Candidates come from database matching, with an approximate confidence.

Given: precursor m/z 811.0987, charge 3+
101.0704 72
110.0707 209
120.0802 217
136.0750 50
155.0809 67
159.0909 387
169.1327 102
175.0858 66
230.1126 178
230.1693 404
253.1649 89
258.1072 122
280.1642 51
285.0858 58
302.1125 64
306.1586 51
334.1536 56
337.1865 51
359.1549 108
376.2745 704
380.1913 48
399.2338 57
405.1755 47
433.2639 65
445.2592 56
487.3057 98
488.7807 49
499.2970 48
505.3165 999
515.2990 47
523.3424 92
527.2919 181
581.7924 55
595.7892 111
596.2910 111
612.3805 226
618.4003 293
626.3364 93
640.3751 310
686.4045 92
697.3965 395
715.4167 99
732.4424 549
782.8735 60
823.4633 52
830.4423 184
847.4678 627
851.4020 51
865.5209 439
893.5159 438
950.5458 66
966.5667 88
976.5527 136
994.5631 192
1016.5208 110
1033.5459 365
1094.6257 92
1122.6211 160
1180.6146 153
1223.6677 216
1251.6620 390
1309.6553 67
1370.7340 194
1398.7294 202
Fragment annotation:
505.3165,y2+
376.2745,y1+
847.4678,y5+
732.4424,y4+
865.5209,a8+
893.5159,b8+
230.1693,whole tag
697.3965,b6+
1251.6620,b11+
159.0909,Imm-W
1033.5459,y6+
640.3751,b5+
618.4003,y3+
612.3805,a5+
120.0802,Imm-F
1223.6677,a11+
1398.7294,b12+
1370.7340,a12+
994.5631,b9+
830.4423,y5-NH3+
527.2919,b4+
230.1126,int(TQ)
1122.6211,b10+
1180.6146,y7+
976.5527,b9-H2O+
258.1072,int(EQ)
1016.5208,y6-NH3+
359.1549,int(TQE)
715.4167,y4-NH3+
487.3057,y2-H2O+
626.3364,b11++
1094.6257,a10+
253.1649,y2++
966.5667,a9+
101.0704,Imm-Q
1309.6553,y8+
155.0809,int(GP)
302.1125,int(WD)
399.2338,b3+
334.1536,int(FW)
306.1586,int(FW-CO)
488.7807,b9-H2O++
499.2970,a4+
405.1755,int(QEF)
Assignment: LREQIGPVTQEFWDNLEK(+229.16) (confidence 99%)
Mods: a TMT 6/10/11-plex tag on K18; Elemental formula: C107[13C]4H172N27[15N]O33; Precursor mass error: -0.1 ppm; Source protein: Apolipoprotein A-I (APOA1, A0ABI7YH13); Species: Felis catus; Measured neutral mass: 2430.274 Da

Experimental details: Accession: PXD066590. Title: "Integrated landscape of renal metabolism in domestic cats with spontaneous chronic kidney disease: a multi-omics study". Material from Felis catus was analysed. The sample: material: kidney cortex. Digested with trypsin. The mass spectrometer was Orbitrap Fusion Lumos.